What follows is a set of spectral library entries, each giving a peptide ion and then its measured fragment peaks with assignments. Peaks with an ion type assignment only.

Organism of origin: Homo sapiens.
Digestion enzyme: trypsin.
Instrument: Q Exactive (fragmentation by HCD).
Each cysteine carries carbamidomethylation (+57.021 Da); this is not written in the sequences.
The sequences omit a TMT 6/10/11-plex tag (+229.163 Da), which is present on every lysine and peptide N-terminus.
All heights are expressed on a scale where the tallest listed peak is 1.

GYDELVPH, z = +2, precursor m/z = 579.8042
Mz 102.056 | int 0.26 | label E immonium
Mz 110.072 | int 1.00 | label H immonium
Mz 136.076 | int 0.17 | label Y immonium
Mz 156.077 | int 0.71 | label y1
Mz 230.171 | int 0.56 | label intact tag
Mz 235.120 | int 0.59 | label y2-H2O
Mz 253.130 | int 0.41 | label y2
Mz 565.283 | int 0.41 | label b3
Mz 666.332 | int 0.17 | label a4
Mz 694.326 | int 0.92 | label b4
Mz 779.416 | int 0.23 | label a5
Mz 807.410 | int 0.44 | label b5
Mz 906.483 | int 0.09 | label b6
ID confidence: 0.95

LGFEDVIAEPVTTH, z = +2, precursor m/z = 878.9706
Mz 102.055 | int 0.17 | label E immonium
Mz 110.072 | int 1.00 | label H immonium
Mz 120.081 | int 0.52 | label F immonium
Mz 156.077 | int 0.99 | label y1
Mz 169.134 | int 0.14 | label int. PV-CO
Mz 197.129 | int 0.18 | label int. PV
Mz 227.103 | int 0.12 | label int. EP
Mz 230.171 | int 1.00 | label intact tag
Mz 239.114 | int 0.20 | label y2-H2O
Mz 257.125 | int 0.29 | label y2
Mz 315.260 | int 0.10 | label a1
Mz 343.255 | int 0.14 | label b1
Mz 358.173 | int 0.23 | label y3
Mz 400.275 | int 0.11 | label b2
Mz 554.294 | int 0.22 | label y5
Mz 791.416 | int 0.84 | label b5
Mz 890.484 | int 0.62 | label b6
Mz 1003.568 | int 0.44 | label b7
Mz 1074.610 | int 0.36 | label b8
Mz 1203.648 | int 0.50 | label b9
ID confidence: 0.99

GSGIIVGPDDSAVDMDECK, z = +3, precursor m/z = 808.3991
Mz 102.055 | int 0.14 | label E immonium
Mz 213.087 | int 0.11 | label int. PD
Mz 230.171 | int 0.85 | label intact tag
Mz 270.109 | int 0.14 | label int. GPD
Mz 287.193 | int 0.08 | label b1
Mz 328.114 | int 0.18 | label int. PDD
Mz 376.277 | int 0.47 | label y1
Mz 385.137 | int 0.18 | label int. GPDD
Mz 415.145 | int 0.06 | label int. PDDS
Mz 431.247 | int 0.15 | label b3
Mz 516.337 | int 0.25 | label a4
Mz 536.308 | int 0.33 | label y2
Mz 544.331 | int 0.75 | label b4
Mz 629.421 | int 0.12 | label a5
Mz 647.340 | int 0.09 | label y3-H2O
Mz 657.415 | int 1.00 | label b5
Mz 665.351 | int 0.30 | label y3
Mz 728.492 | int 0.06 | label a6
Mz 756.483 | int 0.73 | label b6
Mz 780.377 | int 0.28 | label y4
Mz 813.506 | int 0.31 | label b7
Mz 911.418 | int 0.21 | label y5
Mz 1026.444 | int 0.38 | label y6
Mz 1125.522 | int 0.16 | label y7
Mz 1140.617 | int 0.06 | label b10
ID confidence: 0.99

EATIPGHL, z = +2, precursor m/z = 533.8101
Mz 102.055 | int 0.06 | label E immonium
Mz 110.072 | int 1.00 | label H immonium
Mz 230.171 | int 0.30 | label intact tag
Mz 251.151 | int 0.04 | label y2-H2O
Mz 269.161 | int 0.10 | label y2
Mz 292.141 | int 0.03 | label int. PGH
Mz 359.213 | int 0.08 | label b1
Mz 423.236 | int 0.04 | label y4
Mz 430.246 | int 0.05 | label b2
Mz 503.304 | int 0.05 | label a3
Mz 513.283 | int 0.05 | label b3-H2O
Mz 531.299 | int 0.31 | label b3
Mz 616.387 | int 0.05 | label a4
Mz 626.376 | int 0.05 | label b4-H2O
Mz 644.382 | int 0.21 | label b4
Mz 798.457 | int 0.11 | label b6
ID confidence: 0.95

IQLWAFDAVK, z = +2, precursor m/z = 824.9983
Mz 101.071 | int 0.06 | label Q immonium
Mz 120.081 | int 0.52 | label F immonium
Mz 159.092 | int 0.10 | label W immonium
Mz 230.171 | int 1.00 | label intact tag
Mz 315.260 | int 0.16 | label a1
Mz 343.255 | int 0.23 | label b1
Mz 376.276 | int 0.47 | label y1
Mz 471.313 | int 0.26 | label b2
Mz 475.345 | int 0.08 | label y2
Mz 546.382 | int 0.20 | label y3
Mz 556.406 | int 0.06 | label a3
Mz 584.399 | int 0.17 | label b3
Mz 661.408 | int 0.07 | label y4
Mz 742.482 | int 0.04 | label a4
Mz 770.477 | int 0.09 | label b4
Mz 808.476 | int 0.09 | label y5
Mz 841.524 | int 0.08 | label b5
Mz 879.518 | int 0.10 | label y6
Mz 1065.598 | int 0.06 | label y7
Mz 1103.615 | int 0.10 | label b7
Mz 1306.735 | int 0.05 | label y9
ID confidence: 0.99